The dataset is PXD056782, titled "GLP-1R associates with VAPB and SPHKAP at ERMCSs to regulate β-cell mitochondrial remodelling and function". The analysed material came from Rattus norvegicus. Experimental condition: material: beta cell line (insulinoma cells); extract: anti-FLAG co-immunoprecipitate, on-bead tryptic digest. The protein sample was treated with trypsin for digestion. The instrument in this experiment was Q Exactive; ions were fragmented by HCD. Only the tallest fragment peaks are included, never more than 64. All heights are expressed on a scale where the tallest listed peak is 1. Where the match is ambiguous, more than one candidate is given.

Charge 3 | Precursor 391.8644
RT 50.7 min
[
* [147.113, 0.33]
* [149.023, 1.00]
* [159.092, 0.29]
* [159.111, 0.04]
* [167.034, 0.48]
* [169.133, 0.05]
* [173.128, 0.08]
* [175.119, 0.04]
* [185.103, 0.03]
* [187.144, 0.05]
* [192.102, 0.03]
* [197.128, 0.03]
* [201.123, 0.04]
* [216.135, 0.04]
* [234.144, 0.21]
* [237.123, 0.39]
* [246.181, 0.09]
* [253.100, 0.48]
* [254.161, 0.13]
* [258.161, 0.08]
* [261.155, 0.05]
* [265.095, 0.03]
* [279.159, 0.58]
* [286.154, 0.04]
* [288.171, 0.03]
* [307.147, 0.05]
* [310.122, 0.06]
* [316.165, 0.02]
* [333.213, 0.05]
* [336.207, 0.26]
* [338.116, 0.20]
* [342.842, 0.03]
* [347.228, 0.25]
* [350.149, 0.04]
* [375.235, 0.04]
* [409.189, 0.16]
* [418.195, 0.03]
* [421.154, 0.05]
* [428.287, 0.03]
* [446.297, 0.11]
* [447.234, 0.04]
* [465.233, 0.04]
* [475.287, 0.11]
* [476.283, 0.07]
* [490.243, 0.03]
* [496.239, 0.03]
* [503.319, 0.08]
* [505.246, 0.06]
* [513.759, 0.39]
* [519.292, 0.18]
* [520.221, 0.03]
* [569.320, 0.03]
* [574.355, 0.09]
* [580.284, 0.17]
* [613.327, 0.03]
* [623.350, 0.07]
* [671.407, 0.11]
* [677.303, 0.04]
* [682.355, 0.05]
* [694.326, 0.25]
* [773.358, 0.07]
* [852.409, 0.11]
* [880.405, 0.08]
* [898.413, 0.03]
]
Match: FPRPNDNWK, 0.99
Mass error: -1.1 ppm
Intensity explained: 16%
Bond coverage: 5 of 8
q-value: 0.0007
Protein match: Paternally-expressed gene 3 protein (Peg3, A0A8I5Y6D0)
Location: 299-307
Stretches of unproven order: P4-D6, N7-W8
Peak identities: 147.113: y1; 447.234: y3; 773.358: y6; 465.233: y7(2+); 513.759: y8(2+); 342.842: y8(3+); 316.165: y2-17; 505.246: y8-17(2+); 159.092: imm(W)